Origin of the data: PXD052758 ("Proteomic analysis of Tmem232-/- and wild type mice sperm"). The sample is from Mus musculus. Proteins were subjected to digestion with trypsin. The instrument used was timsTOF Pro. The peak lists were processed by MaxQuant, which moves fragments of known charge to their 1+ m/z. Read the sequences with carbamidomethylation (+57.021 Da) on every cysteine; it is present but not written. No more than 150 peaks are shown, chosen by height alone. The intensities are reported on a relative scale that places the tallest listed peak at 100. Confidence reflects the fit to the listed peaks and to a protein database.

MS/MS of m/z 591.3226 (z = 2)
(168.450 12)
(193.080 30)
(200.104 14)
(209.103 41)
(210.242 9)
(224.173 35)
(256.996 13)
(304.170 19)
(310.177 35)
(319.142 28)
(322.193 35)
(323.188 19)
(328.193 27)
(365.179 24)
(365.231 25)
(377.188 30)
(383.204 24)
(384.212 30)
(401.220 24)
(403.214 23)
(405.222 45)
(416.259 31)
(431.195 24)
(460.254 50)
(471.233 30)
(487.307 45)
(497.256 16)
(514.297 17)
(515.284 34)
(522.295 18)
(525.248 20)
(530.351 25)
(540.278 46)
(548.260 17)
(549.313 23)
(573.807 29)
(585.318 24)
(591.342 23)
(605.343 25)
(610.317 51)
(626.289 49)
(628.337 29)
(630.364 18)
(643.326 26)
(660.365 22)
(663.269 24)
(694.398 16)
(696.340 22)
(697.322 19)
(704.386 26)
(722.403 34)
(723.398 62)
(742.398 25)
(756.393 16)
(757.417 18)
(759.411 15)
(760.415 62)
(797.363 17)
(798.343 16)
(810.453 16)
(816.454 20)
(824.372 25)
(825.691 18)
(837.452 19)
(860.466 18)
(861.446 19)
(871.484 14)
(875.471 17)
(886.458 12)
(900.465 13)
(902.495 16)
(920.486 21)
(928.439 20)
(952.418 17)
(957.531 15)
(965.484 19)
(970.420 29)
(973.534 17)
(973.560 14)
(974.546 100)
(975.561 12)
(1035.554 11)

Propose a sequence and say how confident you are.
AHLTWLNQAK
Chance of being right: 99%

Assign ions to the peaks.
209.103 is b2, 322.193 is b3, 405.222 is b4-H2O, 460.254 is y4, 704.386 is b6-H2O, 722.403 is b6, 742.398 is y6-NH3, 759.411 is y6, 860.466 is y7, 973.534 is y8, 1035.554 is b9

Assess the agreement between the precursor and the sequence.
The error is -3.9 ppm relative to the theoretical m/z of 591.3249.

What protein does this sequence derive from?
Ecto-ADP-ribosyltransferase 4 (Art4, Q9CRA0), residues 79 to 88.

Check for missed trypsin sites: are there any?
Missed cleavages: none.